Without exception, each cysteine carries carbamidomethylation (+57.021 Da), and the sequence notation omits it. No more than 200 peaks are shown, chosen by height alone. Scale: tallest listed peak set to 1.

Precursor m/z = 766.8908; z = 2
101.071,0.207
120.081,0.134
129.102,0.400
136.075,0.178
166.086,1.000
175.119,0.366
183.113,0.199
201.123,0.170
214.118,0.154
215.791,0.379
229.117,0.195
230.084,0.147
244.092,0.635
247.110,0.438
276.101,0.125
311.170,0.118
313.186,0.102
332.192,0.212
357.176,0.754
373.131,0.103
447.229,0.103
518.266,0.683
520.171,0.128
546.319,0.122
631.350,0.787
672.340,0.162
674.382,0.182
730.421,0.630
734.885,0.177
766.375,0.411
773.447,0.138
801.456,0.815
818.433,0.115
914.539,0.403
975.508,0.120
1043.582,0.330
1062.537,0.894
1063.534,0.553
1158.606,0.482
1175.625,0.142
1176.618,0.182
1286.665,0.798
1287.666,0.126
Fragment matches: 175.119 = y1 +R; 518.266 = y4 +SQQ; 631.350 = y5 +I; 730.421 = y6 +V; 801.456 = y7 +A; 914.539 = y8 +L; 1043.582 = y9 +E; 1158.606 = y10 +D; 1286.665 = y11 +Q; 247.110 = b2 +VM[+15.9949]; 183.113 = b2-CH4SO; 311.170 = b3-CH4SO; 734.885 = parent-CH4SO^2; 201.123 = IS internal; 244.092 = QD internal; 276.101 = M[+15.9949]Q internal; 373.131 = QDE internal; 520.171 = M[+15.9949]QDE internal; 101.071 = Q immonium; 1287.666 = y11 iso1
Top hit: VM[+15.9949]QDELAVISQQR
Confidence: firm, 99%
Mods: oxidation on M2
Chemical formula: C63H109N19O23S
Mass error: +0.4 ppm
Cleavages seen: 9 of 12
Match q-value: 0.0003
Precursor neutral mass: 1531.767 Da
Order not shown by the fragments: V1-M2, S10-Q12
Apparently also in the isolation window: IDQLSSDVQTLNAK/2 at m/z 766.40, with 229.117 = b2; 332.192 = y3; 357.176 = b3; 546.319 = y5; 674.382 = y6; 773.447 = y7; 975.508 = y9; 1062.537 = y10; 1175.625 = y11

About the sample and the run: Cleavage enzyme: trypsin. Spectra from Q Exactive HF.